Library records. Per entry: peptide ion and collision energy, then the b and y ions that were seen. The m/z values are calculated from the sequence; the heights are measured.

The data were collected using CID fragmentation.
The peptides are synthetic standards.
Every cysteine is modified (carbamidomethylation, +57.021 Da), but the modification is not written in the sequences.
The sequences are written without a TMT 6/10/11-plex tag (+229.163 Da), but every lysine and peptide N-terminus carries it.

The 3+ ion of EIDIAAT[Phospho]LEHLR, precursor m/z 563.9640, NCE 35
175.119 70 y1
213.135 40 y3²⁺
277.656 10 y4²⁺
288.203 100 y2
334.198 270 y5²⁺
359.213 40 b1
425.262 500 y3
460.223 80 y7²⁺
472.297 80 b2
495.742 160 y8²⁺
552.284 310 y9²⁺
554.305 999 y4
587.324 609 b3
609.798 20 y10²⁺
667.389 759 y5
700.408 779 b4
701.844 539 b10²⁺
758.387 290 b11²⁺
771.445 539 b5
842.482 160 b6
848.403 70 y6
919.440 70 y7
990.477 40 y8
1103.561 10 y9
1265.623 10 b9

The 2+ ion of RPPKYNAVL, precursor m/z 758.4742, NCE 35
386.271 350 b1
469.321 60 b4²⁺
550.853 60 b5²⁺
565.842 40 y8²⁺
607.874 360 b6²⁺
643.393 929 b7²⁺
692.927 999 b8²⁺
936.572 40 y6
937.635 30 b4
1033.624 30 y7
1100.698 20 b5
1130.677 879 y8
1285.778 30 b7

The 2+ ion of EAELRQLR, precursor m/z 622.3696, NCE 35
175.119 35 y1
286.685 12 y4²⁺
288.203 70 y2
343.227 163 y5²⁺
359.213 372 b1
407.748 23 y6²⁺
414.742 116 b5²⁺
416.262 197 y3
430.250 139 b2
443.267 697 y7²⁺
478.772 93 b6²⁺
535.314 325 b7²⁺
559.292 999 b3
572.363 163 y4
672.377 186 b4
685.447 534 y5
814.489 46 y6
828.478 163 b5
885.526 372 y7
956.536 70 b6
1069.620 430 b7

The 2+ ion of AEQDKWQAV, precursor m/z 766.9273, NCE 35
301.207 30 b1
430.250 50 b2
515.800 80 b5²⁺
558.308 30 b3
608.840 150 b6²⁺
673.335 999 b4
708.388 240 b8²⁺
860.519 250 y5
975.546 30 y6
1030.593 20 b5
1103.605 40 y7
1216.673 20 b6
1232.647 30 y8

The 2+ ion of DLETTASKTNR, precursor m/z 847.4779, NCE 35
345.197 180 b1
390.210 20 y3
458.281 90 b2
503.796 10 y7²⁺
554.320 100 y8²⁺
587.324 230 b3
618.841 20 y9²⁺
652.877 70 b8²⁺
675.383 999 y10²⁺
688.371 60 b4
703.401 30 b9²⁺
747.467 50 y4
760.422 170 b10²⁺
789.419 60 b5
834.500 70 y5
860.456 40 b6
905.537 100 y6
947.488 30 b7
1006.584 110 y7
1107.632 280 y8
1236.675 120 y9
1304.746 20 b8
1349.759 150 y10
1405.794 10 b9
1519.837 100 b10

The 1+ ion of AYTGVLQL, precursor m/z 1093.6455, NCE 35
464.271 130 b2
565.318 150 b3
622.340 320 b4
630.382 10 y6
721.408 889 b5
793.445 40 y7
834.492 849 b6
962.551 999 b7

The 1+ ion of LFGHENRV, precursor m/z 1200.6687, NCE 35
343.254 10 b1
388.230 190 y3
490.323 140 b2
517.273 20 y4
547.344 180 b3
654.332 90 y5
684.403 430 b4
711.353 100 y6
813.446 719 b5
858.422 130 y7
927.489 390 b6
1083.590 999 b7

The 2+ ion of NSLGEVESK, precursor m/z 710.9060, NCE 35
344.213 290 b1
346.213 10 y4²⁺
376.276 480 y1
410.734 20 y5²⁺
431.245 500 b2
439.245 10 y6²⁺
463.308 879 y2
495.787 10 y7²⁺
539.303 330 y8²⁺
544.329 480 b3
592.350 490 y3
601.351 300 b4
691.419 699 y4
730.393 749 b5
820.461 170 y5
829.462 420 b6
877.483 999 y6
958.504 699 b7
990.567 430 y7
1045.536 230 b8
1077.599 390 y8

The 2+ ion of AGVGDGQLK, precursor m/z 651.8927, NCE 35
301.207 70 b1
358.229 90 b2
376.276 210 y1
423.748 20 y6²⁺
457.297 160 b3
473.282 30 y7²⁺
489.360 70 y2
501.793 30 y8²⁺
514.319 70 b4
617.418 60 y3
629.346 999 b5
674.440 729 y4
686.367 30 b6
789.467 70 y5
814.426 90 b7
846.488 230 y6
927.510 100 b8
945.557 90 y7
1002.578 170 y8

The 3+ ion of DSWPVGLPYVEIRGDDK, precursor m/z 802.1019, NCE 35
345.197 110 b1
376.276 390 y1
432.229 140 b2
466.772 330 y6²⁺
491.303 240 y2
531.293 30 y7²⁺
580.827 10 y8²⁺
606.330 30 y3
618.308 370 b3
662.359 30 y9²⁺
663.351 160 y4
710.885 280 y10²⁺
715.361 50 b4
767.427 150 y11²⁺
795.938 180 y12²⁺
814.430 70 b5
819.452 20 y5
845.472 70 y13²⁺
871.451 170 b6
893.999 999 y14²⁺
899.988 10 b14²⁺
932.536 40 y6
957.502 440 b15²⁺
984.535 210 b7
987.038 190 y15²⁺
1015.015 659 b16²⁺
1030.554 330 y16²⁺
1061.579 20 y7
1081.588 20 b8
1244.651 10 b9
1343.720 20 b10
1420.763 80 y10
1472.762 70 b11
1590.869 10 y12

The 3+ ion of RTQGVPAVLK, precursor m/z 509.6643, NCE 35
193.639 10 b1²⁺
244.163 10 b2²⁺
245.184 10 y2²⁺
294.718 20 y3²⁺
308.192 30 b3²⁺
336.703 390 b4²⁺
376.276 629 y1
378.763 370 y5²⁺
386.271 380 b1
434.764 370 b6²⁺
456.808 170 y7²⁺
470.282 879 b7²⁺
487.319 20 b2
489.360 999 y2
519.817 200 b8²⁺
520.837 380 y8²⁺
576.359 320 b9²⁺
588.428 529 y3
615.378 10 b3
659.465 240 y4
672.399 80 b4
756.518 599 y5
771.467 490 b5
855.586 10 y6
912.608 20 y7
939.557 70 b7
1038.626 40 b8
1040.667 20 y8

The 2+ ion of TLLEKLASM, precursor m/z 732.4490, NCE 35
331.218 90 b1
444.302 100 b2
454.260 20 y6²⁺
522.347 300 b5²⁺
557.386 130 b3
567.344 70 y8²⁺
578.889 480 b6²⁺
614.407 999 b7²⁺
657.924 390 b8²⁺
686.429 200 b4
778.469 170 y5
907.512 150 y6
1020.596 160 y7
1043.687 20 b5
1133.680 130 y8
1156.771 20 b6

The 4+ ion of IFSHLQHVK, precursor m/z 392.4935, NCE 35
238.176 140 y2²⁺
247.492 10 y4³⁺
306.705 120 y3²⁺
330.873 140 y6³⁺
343.254 220 b1
357.710 140 b4²⁺
359.884 60 y7³⁺
364.877 480 b7³⁺
370.734 40 y4²⁺
376.276 999 y1
397.899 50 b8³⁺
408.907 20 y8³⁺
414.252 60 b5²⁺
427.276 160 y5²⁺
475.344 210 y2
478.282 300 b6²⁺
490.323 110 b2
495.806 120 y6²⁺
539.322 50 y7²⁺
546.811 969 b7²⁺
577.355 120 b3
612.403 40 y3
714.414 30 b4
827.498 20 b5
955.556 40 b6